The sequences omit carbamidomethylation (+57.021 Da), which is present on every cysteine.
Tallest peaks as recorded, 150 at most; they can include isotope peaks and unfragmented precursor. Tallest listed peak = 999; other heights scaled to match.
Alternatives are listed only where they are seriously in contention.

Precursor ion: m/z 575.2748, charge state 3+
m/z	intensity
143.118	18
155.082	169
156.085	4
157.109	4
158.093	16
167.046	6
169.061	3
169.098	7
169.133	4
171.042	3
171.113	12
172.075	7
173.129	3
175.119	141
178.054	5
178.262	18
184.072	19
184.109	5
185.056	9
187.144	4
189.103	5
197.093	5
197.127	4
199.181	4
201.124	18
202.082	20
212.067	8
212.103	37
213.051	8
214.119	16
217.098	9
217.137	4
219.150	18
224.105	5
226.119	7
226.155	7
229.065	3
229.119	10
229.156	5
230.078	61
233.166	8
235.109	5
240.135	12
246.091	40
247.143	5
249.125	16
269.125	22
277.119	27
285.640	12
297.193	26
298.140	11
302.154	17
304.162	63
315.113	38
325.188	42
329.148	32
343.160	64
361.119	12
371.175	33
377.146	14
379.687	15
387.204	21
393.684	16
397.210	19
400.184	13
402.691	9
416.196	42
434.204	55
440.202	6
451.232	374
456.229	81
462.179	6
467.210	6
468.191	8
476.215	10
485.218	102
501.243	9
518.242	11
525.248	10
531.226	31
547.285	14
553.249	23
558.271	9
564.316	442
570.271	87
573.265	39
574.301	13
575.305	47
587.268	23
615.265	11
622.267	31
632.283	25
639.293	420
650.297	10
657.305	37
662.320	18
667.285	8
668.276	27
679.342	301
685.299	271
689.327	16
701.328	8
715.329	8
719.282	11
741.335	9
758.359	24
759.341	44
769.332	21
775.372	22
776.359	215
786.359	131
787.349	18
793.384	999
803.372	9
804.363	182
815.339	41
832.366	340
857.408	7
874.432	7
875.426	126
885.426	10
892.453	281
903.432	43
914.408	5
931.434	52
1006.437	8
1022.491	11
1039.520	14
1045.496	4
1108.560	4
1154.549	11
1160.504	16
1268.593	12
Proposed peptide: YNATKSQVFDHET[+27.9949]R
P(correct): 0.40
Fragment matches:
  157.109 y1-H2O
  158.093 y1-NH3
  175.119 y1
  219.150 internal-VF-CO
  247.143 internal-VF
  277.119 y4-NH3(2+)
  285.640 y4(2+)
  304.162 y2
  570.271 y4
  667.285 y5-H2O
  668.276 y5-NH3
  679.342 y11-H2O(2+)
  685.299 y5
  715.329 y12-NH3(2+)
  775.372 b7-H2O
  776.359 b7-NH3
  793.384 b7
  815.339 y6-NH3
  832.366 y6
  874.432 b8-H2O
  875.426 b8-NH3
  892.453 b8
  914.408 y7-NH3
  931.434 y7
  1022.491 b9-NH3
  1039.520 b9
  1154.549 b10

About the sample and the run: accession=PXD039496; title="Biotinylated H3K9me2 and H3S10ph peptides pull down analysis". The biological source of the sample is Mus musculus. Sample conditions: strain: EGFP-SSC cell line; material: spermatogonial stem cell lysate; treatment: H3K9me2 peptide bait; time: 48 h differentiation co-culture; extract: biotin-streptavidin peptide pull-down, on-bead digest. The protease used was trypsin. The data come from Orbitrap Fusion Lumos. Multiply charged fragments may be listed at their singly charged m/z, since the data were charge-deconvoluted.